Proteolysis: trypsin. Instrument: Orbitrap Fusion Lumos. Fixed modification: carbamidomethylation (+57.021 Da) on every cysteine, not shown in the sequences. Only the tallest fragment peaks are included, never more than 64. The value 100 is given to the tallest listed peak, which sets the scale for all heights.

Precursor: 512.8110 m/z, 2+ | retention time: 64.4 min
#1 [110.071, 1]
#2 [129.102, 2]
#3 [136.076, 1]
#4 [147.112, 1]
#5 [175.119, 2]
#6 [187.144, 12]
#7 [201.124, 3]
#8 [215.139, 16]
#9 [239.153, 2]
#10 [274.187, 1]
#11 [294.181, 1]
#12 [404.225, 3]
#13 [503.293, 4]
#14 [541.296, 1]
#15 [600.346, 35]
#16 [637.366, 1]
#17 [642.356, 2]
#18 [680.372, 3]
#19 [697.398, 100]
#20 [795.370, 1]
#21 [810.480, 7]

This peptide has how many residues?
Its length is 10 residues.

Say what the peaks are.
175.119 [y1]; 404.225 [y4]; 503.293 [y5]; 600.346 [y6]; 697.398 [y7]; 810.480 [y8]; 215.139 [b2]; 680.372 [y7-NH3]; 187.144 [a2]; 294.181 [internal PPV]

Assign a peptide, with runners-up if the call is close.
* TLIPPVATGR | 99%